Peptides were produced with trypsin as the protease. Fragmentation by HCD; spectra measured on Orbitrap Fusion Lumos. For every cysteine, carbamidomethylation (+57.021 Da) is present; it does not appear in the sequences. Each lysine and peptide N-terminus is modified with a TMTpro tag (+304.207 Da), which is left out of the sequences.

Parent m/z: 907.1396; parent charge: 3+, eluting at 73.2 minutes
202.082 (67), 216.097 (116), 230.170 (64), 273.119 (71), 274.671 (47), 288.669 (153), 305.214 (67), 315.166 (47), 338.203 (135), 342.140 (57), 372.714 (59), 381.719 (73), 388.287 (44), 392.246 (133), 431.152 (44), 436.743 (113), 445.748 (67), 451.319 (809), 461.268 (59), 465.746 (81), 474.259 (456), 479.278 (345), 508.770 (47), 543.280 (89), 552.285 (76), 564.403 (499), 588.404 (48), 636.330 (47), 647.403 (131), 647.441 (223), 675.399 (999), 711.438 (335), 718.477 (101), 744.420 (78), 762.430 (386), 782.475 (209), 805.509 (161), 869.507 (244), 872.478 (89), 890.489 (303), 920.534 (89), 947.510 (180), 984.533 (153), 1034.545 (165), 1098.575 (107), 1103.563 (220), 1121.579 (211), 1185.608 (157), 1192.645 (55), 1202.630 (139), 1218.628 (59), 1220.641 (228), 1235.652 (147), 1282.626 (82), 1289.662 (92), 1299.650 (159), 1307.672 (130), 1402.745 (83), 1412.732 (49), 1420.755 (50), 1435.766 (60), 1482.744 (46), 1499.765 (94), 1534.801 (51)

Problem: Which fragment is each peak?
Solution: 451.319 is y1 +K | 564.403 is y2 +L | 711.438 is y3 +M[Oxidation] | 782.475 is y4 +A | 869.507 is y5 +S | 984.533 is y6 +D | 1098.575 is y7 +N | 1185.608 is y8 +S | 1299.650 is y9 +N | 1412.732 is y10 +L | 1499.765 is y11 +S | 392.246 is b1 +S | 479.278 is b2 +S | 675.399 is b4 +PV | 762.430 is b5 +S | 890.489 is b6 +Q | 947.510 is b7 +G | 1034.545 is b8 +S | 1121.579 is b9 +S | 1220.641 is b10 +V | 1307.672 is b11 +S | 1420.755 is b12 +L | 1534.801 is b13 +N | 647.441 is y3-CH4SO | 718.477 is y4-CH4SO | 805.509 is y5-CH4SO | 920.534 is y6-CH4SO | 1235.652 is y9-CH4SO | 1282.626 is y9-NH3 | 1435.766 is y11-CH4SO | 1482.744 is y11-NH3 | 461.268 is b2-H2O | 744.420 is b5-H2O | 872.478 is b6-H2O | 1103.563 is b9-H2O | 1202.630 is b10-H2O | 1289.662 is b11-H2O | 1402.745 is b12-H2O | 647.403 is a4 | 1192.645 is a10 | 202.082 is int NS | 216.097 is int SQ | 273.119 is int SQG | 315.166 is int VSQ | 431.152 is int NSND | 305.214 is cleaved tag

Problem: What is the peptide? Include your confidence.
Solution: SSPVSQGSSVSLNSNDSAM[Oxidation]LK (confidence 99%)

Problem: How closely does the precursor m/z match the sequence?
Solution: The theoretical m/z is 907.1403, which gives an error of -0.8 ppm.

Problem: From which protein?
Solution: Signal-induced proliferation-associated 1-like protein 1 (SIPA1L1, O43166), residues 113 to 133.

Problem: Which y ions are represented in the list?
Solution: y1, y2, y3, y4, y5, y6, y7, y8, y9, y10 and y11.